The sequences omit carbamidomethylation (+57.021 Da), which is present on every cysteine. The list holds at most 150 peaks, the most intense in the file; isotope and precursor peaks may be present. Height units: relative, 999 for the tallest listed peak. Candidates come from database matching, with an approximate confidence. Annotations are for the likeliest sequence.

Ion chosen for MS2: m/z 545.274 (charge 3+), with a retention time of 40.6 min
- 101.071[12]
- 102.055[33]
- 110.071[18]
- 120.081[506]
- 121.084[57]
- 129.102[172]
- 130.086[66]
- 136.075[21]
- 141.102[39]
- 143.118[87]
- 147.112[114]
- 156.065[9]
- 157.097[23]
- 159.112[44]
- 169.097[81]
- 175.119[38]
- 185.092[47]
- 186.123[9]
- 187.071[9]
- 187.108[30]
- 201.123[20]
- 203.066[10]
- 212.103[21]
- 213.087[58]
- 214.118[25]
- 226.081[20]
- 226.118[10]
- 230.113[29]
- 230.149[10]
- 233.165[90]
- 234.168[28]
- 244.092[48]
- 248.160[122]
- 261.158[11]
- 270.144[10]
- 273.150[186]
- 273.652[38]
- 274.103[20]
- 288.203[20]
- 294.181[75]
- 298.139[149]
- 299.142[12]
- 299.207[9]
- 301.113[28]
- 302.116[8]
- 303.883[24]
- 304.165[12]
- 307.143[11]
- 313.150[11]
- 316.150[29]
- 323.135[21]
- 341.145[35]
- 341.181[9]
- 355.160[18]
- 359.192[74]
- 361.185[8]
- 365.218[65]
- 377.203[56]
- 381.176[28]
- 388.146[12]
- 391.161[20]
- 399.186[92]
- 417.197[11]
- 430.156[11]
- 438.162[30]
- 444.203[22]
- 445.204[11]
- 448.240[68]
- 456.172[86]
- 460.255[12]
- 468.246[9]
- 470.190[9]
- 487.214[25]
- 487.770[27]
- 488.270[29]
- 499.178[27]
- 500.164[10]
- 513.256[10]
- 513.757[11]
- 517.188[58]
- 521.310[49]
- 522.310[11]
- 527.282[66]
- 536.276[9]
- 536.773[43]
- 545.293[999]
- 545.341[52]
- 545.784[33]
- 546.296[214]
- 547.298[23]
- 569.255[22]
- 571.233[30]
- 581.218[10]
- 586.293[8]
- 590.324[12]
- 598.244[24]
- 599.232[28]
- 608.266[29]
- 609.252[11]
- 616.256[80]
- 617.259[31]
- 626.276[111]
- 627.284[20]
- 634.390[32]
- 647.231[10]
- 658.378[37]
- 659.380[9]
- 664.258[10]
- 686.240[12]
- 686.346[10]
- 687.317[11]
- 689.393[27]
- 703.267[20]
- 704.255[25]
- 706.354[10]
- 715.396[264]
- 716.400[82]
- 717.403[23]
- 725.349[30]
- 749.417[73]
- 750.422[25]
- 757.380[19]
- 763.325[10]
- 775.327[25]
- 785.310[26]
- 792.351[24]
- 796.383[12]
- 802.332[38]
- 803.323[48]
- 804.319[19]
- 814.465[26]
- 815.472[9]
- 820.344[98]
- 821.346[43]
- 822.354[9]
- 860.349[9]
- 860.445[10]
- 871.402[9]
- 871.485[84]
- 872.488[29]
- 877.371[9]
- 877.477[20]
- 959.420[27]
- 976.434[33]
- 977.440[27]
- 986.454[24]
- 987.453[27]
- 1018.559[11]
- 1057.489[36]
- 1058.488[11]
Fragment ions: 102.055 imm(E), 120.081 imm(F), 121.084 imm(F) M+1, 129.102 y1-H2O, 130.086 y1-NH3, 147.112 y1, 157.097 int(GV), 159.112 a2, 169.097 b2-H2O, 187.071 int(GE), 187.108 b2, 214.118 int(GVG), 226.081 int(EN-H2O), 226.118 b3-H2O, 230.149 y2-H2O, 244.092 int(EN), 248.160 y2, 273.150 y5++, 273.652 y5++ M+1, 274.103 int(SGE), 298.139 int(PAE), 299.142 int(PAE) M+1, 301.113 int(GEN), 302.116 int(GEN) M+1, 304.165 int(FGV), 355.160 b4-H2O, 359.192 y3-H2O, 361.185 int(FGVG), 377.203 y3, 388.146 int(SGEN), 391.161 int(NEF), 399.186 int(PAET), 430.156 int(GENE), 448.240 y4, 470.190 b5-NH3, 487.214 b5, 527.282 y5-H2O, 598.244 b6-H2O, 599.232 b6-NH3, 616.256 b6, 617.259 b6 M+1, 658.378 y6, 659.380 y6 M+1, 715.396 y7, 716.400 y7 M+1, 717.403 y7 M+2, 763.325 b7, 792.351 a8, 802.332 b8-H2O, 803.323 b8-NH3, 804.319 b8-NH3 M+1, 814.465 y8, 815.472 y8 M+1, 820.344 b8, 821.346 b8 M+1, 822.354 b8 M+2, 871.485 y9, 872.488 y9 M+1, 976.434 b10, 977.440 b10 M+1, 1018.559 y10
Ranked matches: {"VSGENEFGVGIPAETK": "high"}
Modifications: none | Chemical formula: C71H112N18O26 | Calculated mass: 1632.7995 Da | Cleavages seen: 12 of 15 | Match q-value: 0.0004 | Protein: Titin (TTN, Q8WZ42) | Neutral mass: 1632.800 Da | Order not fixed by the main ion series: V1-S2, G3-N5

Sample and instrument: Material from Homo sapiens was analysed. Experimental condition: material: right atrium biopsy; clinical group: mitral valve regurgitation; fraction: 12. Digestion was done with trypsin. Instrument: Q Exactive (fragmentation by HCD).